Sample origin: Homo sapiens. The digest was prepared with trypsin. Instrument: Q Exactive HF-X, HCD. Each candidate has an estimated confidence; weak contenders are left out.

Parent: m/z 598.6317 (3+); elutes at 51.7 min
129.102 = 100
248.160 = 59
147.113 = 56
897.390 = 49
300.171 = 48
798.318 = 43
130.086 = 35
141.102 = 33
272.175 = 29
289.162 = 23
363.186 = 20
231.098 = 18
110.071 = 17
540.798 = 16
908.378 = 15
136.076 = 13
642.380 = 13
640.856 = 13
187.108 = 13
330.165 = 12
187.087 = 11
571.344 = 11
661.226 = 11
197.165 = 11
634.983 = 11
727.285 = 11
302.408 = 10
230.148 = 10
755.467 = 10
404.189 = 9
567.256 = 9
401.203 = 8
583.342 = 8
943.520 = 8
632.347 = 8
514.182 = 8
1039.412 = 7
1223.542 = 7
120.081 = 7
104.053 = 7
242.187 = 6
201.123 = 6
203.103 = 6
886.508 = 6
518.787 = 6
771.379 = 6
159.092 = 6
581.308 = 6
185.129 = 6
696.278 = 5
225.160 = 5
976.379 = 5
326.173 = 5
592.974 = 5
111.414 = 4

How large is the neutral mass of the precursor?
First m/z − 1.00728, then × 3: 1792.873 Da.

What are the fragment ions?
147.11 y1 | 248.16 y2 | 363.19 y3 | 514.18 y4 | 908.38 y8 | 1039.41 y9 | 1223.54 y11 | 242.19 b2 | 571.34 b5 | 642.38 b6 | 755.47 b7 | 886.51 b8 | 943.52 b9 | 540.80 b10 2+ | 640.86 b12 2+ | 129.10 y1-H2O | 130.09 y1-NH3 | 230.15 y2-H2O | 225.16 b2-NH3 | 632.35 b12-NH3 2+ | 330.17 internal TEV | 401.20 internal TEVA | 104.05 immonium M | 110.07 immonium H

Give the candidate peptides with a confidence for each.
{"KITEVALMGHLSC[+47.9847]DTK": "highly likely"}

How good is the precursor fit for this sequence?
Against the calculated m/z of 598.6306, the error is +1.9 ppm.

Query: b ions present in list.
b2, b5, b6, b7, b8, b9, b10 and b12.

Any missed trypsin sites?
The number of missed sites is 1: after K1.

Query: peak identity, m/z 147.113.
The identity of the m/z 147.113 peak is y1: the last residue (K), charge 1+.